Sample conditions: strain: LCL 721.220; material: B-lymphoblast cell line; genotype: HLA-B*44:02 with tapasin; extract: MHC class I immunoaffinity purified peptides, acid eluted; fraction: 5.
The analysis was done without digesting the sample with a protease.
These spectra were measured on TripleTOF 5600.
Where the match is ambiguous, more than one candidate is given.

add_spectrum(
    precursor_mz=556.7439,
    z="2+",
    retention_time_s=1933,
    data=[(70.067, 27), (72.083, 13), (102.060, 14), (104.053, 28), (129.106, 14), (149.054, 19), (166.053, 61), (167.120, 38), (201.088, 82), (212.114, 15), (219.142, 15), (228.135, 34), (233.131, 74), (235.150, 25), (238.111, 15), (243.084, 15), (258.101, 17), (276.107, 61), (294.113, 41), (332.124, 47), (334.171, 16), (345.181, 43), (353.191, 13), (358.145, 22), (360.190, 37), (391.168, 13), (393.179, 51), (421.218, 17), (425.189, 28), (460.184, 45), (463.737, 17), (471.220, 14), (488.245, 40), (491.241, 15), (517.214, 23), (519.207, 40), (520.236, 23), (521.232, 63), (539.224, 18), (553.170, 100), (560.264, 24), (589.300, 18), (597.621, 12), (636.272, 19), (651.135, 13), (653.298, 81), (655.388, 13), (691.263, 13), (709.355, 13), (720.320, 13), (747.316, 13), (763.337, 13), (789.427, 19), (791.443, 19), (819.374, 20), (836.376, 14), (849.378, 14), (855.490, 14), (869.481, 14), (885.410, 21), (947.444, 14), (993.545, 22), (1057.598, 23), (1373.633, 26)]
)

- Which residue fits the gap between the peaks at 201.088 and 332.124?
  Peak-to-peak difference 131.036; matches methionine (M), residue mass 131.040.

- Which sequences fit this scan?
  AEMQPYVQM(+15.99)
How sure: high, 99%
Other possibilities: none

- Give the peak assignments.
  166.05 = y1, 294.11 = y2, 393.18 = y3, 653.30 = y5, 201.09 = b2, 332.12 = b3, 460.18 = b4, 819.37 = b7, 947.44 = b8, 589.30 = y5-CH4SO, 636.27 = y5-NH3, 539.22 = b5-H2O, 360.19 = int(PYV), 70.07 = imm(P), 72.08 = imm(V), 104.05 = imm(M)

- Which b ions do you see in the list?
  b2, b3, b4, b7 and b8.

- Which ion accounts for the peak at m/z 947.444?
  Assignment for m/z 947.444: b8, i.e. the first 8 residues (AEMQPYVQ), charge 1+.

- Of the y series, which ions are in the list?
  y1, y2, y3 and y5.